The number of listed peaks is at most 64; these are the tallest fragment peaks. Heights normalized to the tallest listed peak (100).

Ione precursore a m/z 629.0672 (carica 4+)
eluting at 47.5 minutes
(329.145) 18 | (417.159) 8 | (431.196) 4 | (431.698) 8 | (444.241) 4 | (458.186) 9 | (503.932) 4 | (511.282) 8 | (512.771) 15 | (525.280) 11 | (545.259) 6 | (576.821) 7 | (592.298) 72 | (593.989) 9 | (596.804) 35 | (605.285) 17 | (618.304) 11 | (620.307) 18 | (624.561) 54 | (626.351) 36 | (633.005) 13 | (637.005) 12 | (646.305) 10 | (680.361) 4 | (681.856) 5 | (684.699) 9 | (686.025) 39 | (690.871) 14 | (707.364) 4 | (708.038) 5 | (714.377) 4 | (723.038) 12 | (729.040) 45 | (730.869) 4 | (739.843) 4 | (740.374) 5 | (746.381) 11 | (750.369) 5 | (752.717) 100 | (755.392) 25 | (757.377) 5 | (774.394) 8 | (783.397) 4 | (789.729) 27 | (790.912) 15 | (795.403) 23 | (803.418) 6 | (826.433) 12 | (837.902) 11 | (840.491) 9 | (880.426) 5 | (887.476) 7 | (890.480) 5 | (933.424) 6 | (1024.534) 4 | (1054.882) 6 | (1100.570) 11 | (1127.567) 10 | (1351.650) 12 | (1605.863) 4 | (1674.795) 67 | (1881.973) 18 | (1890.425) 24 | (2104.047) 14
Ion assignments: 417.159 is y4, 545.259 is y5, 646.305 is y6, 774.394 is y7, 887.476 is y8, 444.241 is y8++, 1024.534 is y9, 512.771 is y9++, 576.821 is y10++, 626.351 is y11++, 690.871 is y12++, 755.392 is y13++, 503.932 is y13+++, 790.912 is y14++, 826.433 is y15++, 890.480 is y16++, 593.989 is y16+++, 637.005 is y17+++, 686.025 is y18+++, 729.040 is y19+++, 752.717 is y20+++, 795.403 is y21+++, 596.804 is y21++++, 329.145 is b3, 458.186 is b4, 431.698 is b7++, 933.424 is b8, 757.377 is y7-NH3, 746.381 is y13-H2O++, 624.561 is precursor-H2O++++
Best match: [Acetyl]-SQAEFEKAAEEVKHLKTKPADD, probability 99%
Chemical formula: C109H173N29O39
Precursor error: -1.9 ppm
Intensity explained: 56%
Bonds covered: 18 of 21
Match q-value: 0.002
Organism: Camelus dromedarius

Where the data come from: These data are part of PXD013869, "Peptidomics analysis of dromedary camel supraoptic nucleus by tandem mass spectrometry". The sample under study is from Camelus dromedarius. Sample conditions: run type: fraction series; material: supraoptic nucleus; setting: winter; extract: aqueous 2,5-dihydroxybenzoic acid extract, C18 HPLC fraction. No protease was used to prepare these peptides. The instrument used was impact HD.